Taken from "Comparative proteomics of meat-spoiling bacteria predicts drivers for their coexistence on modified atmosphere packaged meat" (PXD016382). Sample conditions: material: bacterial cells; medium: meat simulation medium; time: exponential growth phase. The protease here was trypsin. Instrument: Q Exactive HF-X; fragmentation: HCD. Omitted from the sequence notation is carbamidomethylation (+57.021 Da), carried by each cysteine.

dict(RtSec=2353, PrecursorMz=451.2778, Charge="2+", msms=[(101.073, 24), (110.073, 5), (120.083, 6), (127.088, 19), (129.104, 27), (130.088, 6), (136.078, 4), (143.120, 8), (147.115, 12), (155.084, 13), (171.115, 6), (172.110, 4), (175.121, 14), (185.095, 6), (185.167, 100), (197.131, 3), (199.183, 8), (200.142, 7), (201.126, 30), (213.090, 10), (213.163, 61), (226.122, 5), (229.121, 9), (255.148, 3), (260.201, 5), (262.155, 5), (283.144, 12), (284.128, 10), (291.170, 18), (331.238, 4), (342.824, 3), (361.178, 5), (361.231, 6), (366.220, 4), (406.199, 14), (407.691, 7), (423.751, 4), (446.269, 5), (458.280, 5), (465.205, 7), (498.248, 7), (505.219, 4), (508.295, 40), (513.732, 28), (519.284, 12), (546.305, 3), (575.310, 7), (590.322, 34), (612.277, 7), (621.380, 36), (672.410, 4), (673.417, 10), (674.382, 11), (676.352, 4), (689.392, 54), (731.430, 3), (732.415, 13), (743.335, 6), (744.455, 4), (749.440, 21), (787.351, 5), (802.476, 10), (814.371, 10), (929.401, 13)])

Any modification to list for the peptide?
Negative.

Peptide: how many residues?
9 amino acid residues.

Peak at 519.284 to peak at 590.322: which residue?
The gap is 71.038, which matches alanine (A), residue mass 71.037.

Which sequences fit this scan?
VLVAIDGSK
Probability correct: 99%

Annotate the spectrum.
129.104 is y1-H2O; 130.088 is y1-NH3; 147.115 is y1; 185.167 is a2; 213.163 is b2; 291.170 is y3; 406.199 is y4; 519.284 is y5; 590.322 is y6; 689.392 is y7; 802.476 is y8
Likely co-fragmented peptide: VILPDAMNHGER [z=3] - 175.121 is y1; 498.248 is y4; 743.335 is y6; 814.371 is y7; 929.401 is y8